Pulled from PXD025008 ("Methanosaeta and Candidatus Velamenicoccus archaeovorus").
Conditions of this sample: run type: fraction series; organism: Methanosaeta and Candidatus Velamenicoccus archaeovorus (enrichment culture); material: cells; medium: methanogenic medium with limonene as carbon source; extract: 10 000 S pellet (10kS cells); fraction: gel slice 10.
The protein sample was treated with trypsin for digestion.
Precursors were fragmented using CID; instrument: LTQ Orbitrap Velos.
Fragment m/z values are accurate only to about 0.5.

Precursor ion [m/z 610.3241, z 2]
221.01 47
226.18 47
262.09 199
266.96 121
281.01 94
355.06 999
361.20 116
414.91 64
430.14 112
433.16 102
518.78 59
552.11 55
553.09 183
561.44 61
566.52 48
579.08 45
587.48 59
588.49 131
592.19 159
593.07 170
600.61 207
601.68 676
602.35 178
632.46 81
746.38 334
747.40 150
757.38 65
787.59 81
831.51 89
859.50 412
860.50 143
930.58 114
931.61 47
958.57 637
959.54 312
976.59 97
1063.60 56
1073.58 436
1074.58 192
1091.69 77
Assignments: 262.09 -> y2, 361.20 -> y3, 588.49 -> y5, 787.59 -> y8, 1063.60 -> y10, 433.16 -> b3, 561.44 -> b5, 632.46 -> b6, 746.38 -> b7, 859.50 -> b8, 958.57 -> b9, 1073.58 -> b10, 831.51 -> a8, 930.58 -> a9, 601.68 -> parent-H2O++, 747.40 -> b7 M+1, 860.50 -> b8 M+1, 959.54 -> b9 M+1, 1074.58 -> b10 M+1
Shortlist:
  RFEAGANLVDK (99%)
Modifications: none
Chemical formula: C53H86N16O17
Precursor mass error: -1.7 ppm
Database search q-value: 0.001
Measured neutral mass: 1218.634 Da